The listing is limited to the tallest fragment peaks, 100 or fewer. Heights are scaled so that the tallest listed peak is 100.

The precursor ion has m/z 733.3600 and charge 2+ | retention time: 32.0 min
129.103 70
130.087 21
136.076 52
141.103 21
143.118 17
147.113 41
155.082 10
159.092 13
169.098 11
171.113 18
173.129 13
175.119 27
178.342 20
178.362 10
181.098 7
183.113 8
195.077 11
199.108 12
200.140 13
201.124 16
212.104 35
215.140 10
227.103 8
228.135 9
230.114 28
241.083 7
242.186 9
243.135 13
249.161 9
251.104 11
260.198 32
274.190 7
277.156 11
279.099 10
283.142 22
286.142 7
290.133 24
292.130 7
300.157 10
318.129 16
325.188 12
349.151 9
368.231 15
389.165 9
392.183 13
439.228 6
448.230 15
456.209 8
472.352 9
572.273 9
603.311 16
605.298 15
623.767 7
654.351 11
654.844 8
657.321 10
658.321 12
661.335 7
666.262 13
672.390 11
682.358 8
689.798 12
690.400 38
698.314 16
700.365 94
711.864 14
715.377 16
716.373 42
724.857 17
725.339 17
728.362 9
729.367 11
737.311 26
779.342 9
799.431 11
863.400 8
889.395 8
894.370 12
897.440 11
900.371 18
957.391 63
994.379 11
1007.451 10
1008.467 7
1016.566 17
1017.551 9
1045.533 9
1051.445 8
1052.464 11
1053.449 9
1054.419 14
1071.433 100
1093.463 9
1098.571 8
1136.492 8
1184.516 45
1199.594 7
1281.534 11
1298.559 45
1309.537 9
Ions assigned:
129.10 y1-18
130.09 y1-17
136.08 imm. Y
147.11 y1
242.19 y2-18
260.20 y2
472.35 y4
654.35 y11(2+)
724.86 precursor-17(2+)
994.38 b8
1016.57 y9
Proposed peptide: (carb)-DYQDDKADVILK, probability 0.35; else MWANYVPPASNSK isolated at M+1, probability 0.10
Measured neutral mass: 1464.705 Da

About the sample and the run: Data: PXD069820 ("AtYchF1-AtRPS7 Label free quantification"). Sample: Arabidopsis thaliana. The sample: material: whole seedlings; time: 11 days old. Digestion protease: trypsin. Which instrument and fragmentation? Orbitrap Fusion Lumos and HCD.